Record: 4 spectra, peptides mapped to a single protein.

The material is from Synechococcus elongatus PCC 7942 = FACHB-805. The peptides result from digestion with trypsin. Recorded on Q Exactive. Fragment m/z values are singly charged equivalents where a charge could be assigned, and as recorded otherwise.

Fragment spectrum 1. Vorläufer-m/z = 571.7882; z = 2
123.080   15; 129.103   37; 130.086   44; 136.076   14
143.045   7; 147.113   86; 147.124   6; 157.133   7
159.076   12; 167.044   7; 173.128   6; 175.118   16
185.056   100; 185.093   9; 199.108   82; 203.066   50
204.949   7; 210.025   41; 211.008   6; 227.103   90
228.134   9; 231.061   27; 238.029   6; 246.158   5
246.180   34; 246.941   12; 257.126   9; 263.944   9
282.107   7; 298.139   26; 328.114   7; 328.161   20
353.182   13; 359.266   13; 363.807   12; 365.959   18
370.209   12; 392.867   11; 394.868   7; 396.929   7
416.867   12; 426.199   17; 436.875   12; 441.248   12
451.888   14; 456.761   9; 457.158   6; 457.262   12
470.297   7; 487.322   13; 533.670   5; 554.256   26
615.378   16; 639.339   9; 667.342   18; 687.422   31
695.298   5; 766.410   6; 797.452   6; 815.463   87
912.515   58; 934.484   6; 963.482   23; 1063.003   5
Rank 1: N[Deamidated]DPEAQQLVK (very strong)
Peaks accounted for:
- 815.463: y7
- 147.113: y1
- 912.515: y8
- 203.066: a2
- 130.086: y1-NH3
- 129.103: y1-H2O
- 246.180: y2
- 231.061: b2
- 554.256: internal-PEAQQ
- 298.139: internal-PEA
- 328.161: internal-AQQ
- 667.342: internal-PEAQQL
- 426.199: internal-PEAQ
- 615.378: y5
- 359.266: y3
- 487.322: y4
- 370.209: internal-QQL
- 441.248: internal-AQQL
- 456.761: y8^2
- 328.114: b3
- 470.297: y4-NH3
- 797.452: y7-H2O
- 457.158: b4

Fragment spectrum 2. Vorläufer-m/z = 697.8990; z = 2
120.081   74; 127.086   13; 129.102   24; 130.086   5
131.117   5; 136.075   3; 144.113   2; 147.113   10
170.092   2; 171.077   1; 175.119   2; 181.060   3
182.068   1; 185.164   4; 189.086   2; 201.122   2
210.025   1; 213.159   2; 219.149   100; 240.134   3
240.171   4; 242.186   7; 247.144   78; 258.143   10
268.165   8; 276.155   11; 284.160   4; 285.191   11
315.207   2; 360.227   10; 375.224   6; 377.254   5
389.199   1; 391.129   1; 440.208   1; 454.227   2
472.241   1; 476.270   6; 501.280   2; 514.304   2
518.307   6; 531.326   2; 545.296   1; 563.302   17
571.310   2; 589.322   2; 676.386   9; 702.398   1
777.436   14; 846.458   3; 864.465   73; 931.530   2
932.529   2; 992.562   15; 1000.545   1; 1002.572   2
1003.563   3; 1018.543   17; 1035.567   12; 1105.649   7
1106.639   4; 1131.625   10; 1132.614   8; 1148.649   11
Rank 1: FVIK[Carbamyl]STLSTVEK (strong)
Peaks accounted for:
- 219.149: a2
- 247.144: b2
- 120.081: immonium F
- 864.465: y8
- 129.102: y1-H2O
- 1018.543: y9-NH3
- 563.302: y5
- 777.436: y7
- 1035.567: y9
- 1148.649: y10
- 276.155: y2
- 285.191: internal-IK[Carbamyl]
- 1131.625: y10-NH3
- 147.113: y1
- 360.227: b3
- 258.143: y2-H2O
- 676.386: y6
- 476.270: y4
- 375.224: y3
- 130.086: y1-NH3
- 185.164: internal-VI-CO
- 846.458: y8-H2O
- 213.159: internal-VI
- 201.122: internal-LS
- 514.304: b4-NH3
- 531.326: b4
- 189.086: internal-ST
- 389.199: internal-STLS
- 545.296: y5-H2O
- 171.077: internal-ST-H2O

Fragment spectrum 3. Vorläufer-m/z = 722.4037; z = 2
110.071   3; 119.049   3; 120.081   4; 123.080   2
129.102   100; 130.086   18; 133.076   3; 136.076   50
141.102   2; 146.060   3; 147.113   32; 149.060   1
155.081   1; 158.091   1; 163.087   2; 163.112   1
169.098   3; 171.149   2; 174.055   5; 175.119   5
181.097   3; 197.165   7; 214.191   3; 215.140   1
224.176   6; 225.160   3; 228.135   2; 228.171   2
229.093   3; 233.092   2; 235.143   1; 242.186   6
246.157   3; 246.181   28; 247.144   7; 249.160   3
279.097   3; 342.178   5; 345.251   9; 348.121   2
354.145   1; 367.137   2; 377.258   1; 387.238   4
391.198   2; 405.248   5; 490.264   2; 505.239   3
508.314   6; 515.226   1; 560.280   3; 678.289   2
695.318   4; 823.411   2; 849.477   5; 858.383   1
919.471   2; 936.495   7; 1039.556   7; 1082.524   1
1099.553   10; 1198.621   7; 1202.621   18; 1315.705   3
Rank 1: KLYW[Trp->Kynurenin]NNLYVVK (strong)
Peaks accounted for:
- 129.102: y1-H2O
- 136.076: immonium Y
- 147.113: y1
- 246.181: y2
- 1202.621: y9
- 130.086: y1-NH3
- 1099.553: b8
- 345.251: y3
- 1039.556: y8
- 936.495: b7
- 1198.621: b9
- 508.314: y4
- 242.186: b2
- 224.176: b2-H2O
- 405.248: b3
- 849.477: y7
- 342.178: internal-NNL
- 387.238: b3-H2O
- 505.239: internal-NNLY
- 229.093: internal-NN
- 1315.705: y10
- 214.191: a2
- 225.160: b2-NH3
- 228.171: y2-H2O
- 823.411: b6
- 228.135: internal-NL
- 490.264: internal-NLYV
- 391.198: internal-NLY
- 919.471: b7-NH3
- 1082.524: b8-NH3
- 377.258: a3
- 354.145: internal-YW[Trp->Kynurenin]

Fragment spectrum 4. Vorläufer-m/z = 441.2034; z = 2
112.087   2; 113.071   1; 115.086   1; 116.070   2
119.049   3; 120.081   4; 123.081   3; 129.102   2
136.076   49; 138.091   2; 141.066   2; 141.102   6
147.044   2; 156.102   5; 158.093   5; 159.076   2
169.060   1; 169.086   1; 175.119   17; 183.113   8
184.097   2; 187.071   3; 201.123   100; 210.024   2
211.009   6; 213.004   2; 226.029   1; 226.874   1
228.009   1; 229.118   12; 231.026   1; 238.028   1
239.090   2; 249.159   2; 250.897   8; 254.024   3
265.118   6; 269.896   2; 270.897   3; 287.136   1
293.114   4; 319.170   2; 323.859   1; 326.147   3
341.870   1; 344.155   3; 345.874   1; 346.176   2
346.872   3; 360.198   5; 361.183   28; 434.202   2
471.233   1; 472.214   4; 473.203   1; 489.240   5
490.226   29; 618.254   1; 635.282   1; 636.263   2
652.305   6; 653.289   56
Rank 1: DLYEGQ[Deamidated]R (very strong)
Peaks accounted for:
- 201.123: a2
- 653.289: y5
- 136.076: immonium Y
- 490.226: y4
- 361.183: y3
- 175.119: y1
- 229.118: b2
- 265.118: internal-YE-CO
- 158.093: y1-NH3
- 472.214: y4-H2O
- 293.114: internal-YE
- 344.155: y3-NH3
- 187.071: internal-EG
- 112.087: immonium R-NH3
- 159.076: internal-EG-CO
- 636.263: y5-NH3
- 169.060: internal-EG-H2O
- 287.136: y2-NH3
- 635.282: y5-H2O
- 473.203: y4-NH3

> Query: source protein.
Phycobiliprotein ApcE (apcE, P28035, Synechococcus sp.).

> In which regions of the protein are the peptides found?
NDPEAQQLVK (218-227), FVIKSTLSTVEK (273-284), DLYEGQR (560-566), KLYWNNLYVVK (596-606).

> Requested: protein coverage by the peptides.
Of the 705 residues in the protein, the peptides cover 40, or 6%.